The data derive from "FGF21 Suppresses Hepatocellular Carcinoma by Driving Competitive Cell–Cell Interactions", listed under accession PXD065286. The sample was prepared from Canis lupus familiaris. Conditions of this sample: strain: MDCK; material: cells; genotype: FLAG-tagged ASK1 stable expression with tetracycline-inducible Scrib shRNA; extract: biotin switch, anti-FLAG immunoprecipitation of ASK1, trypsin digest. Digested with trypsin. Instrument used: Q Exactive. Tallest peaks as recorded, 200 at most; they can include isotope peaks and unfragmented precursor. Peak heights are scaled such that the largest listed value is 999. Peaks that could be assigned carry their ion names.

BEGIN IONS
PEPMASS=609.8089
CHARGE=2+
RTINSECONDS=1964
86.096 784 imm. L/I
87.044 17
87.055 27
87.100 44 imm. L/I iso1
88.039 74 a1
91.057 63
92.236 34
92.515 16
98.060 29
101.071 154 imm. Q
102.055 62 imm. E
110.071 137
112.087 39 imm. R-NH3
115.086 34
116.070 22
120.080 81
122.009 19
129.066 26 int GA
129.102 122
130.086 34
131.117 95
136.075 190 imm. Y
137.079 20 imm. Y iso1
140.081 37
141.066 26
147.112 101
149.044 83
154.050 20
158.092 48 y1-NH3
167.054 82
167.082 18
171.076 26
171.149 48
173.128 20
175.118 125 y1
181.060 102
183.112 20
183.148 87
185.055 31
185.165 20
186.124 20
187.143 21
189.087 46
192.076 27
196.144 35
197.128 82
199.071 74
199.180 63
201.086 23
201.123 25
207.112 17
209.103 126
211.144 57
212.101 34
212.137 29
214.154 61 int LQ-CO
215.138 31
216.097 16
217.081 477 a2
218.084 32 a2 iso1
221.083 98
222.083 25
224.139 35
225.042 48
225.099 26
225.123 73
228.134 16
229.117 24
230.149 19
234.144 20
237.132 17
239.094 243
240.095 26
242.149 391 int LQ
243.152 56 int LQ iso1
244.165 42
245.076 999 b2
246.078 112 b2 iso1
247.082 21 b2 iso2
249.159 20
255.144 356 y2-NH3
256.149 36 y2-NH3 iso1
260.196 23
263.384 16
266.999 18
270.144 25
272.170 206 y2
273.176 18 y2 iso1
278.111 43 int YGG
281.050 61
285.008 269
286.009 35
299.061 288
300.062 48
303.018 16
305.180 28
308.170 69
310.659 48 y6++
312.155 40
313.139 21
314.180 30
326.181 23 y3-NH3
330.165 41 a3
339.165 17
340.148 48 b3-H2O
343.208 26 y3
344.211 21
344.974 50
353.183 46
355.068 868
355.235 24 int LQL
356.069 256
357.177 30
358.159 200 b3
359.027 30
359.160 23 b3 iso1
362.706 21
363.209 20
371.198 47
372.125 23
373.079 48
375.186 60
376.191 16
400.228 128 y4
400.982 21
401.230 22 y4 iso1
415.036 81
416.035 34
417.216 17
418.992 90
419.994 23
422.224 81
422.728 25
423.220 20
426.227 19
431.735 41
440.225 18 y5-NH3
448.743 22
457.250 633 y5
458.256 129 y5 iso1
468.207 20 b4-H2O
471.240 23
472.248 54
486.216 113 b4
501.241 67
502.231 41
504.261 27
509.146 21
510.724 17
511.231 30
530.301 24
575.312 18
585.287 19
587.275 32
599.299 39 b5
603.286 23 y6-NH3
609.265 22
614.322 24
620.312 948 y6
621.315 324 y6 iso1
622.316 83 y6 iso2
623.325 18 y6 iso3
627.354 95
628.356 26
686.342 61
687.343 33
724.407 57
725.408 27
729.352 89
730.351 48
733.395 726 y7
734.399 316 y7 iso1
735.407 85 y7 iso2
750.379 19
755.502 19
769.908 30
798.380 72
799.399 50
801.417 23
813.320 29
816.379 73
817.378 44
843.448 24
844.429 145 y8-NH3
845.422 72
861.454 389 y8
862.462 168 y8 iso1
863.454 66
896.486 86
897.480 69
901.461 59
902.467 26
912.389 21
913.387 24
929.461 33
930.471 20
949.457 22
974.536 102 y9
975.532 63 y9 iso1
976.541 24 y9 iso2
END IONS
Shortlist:
1. DELQLYGGAPR (secure)
Modifications: none; Calculated mass: 1217.6041 Da; Precursor error: -0.7 ppm; Intensity explained: 55%; Cleavages seen: 9 of 10; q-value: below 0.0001; Protein's organism: Canis lupus; Neutral mass: 1217.603 Da; Residues the ladder does not order: D1-E2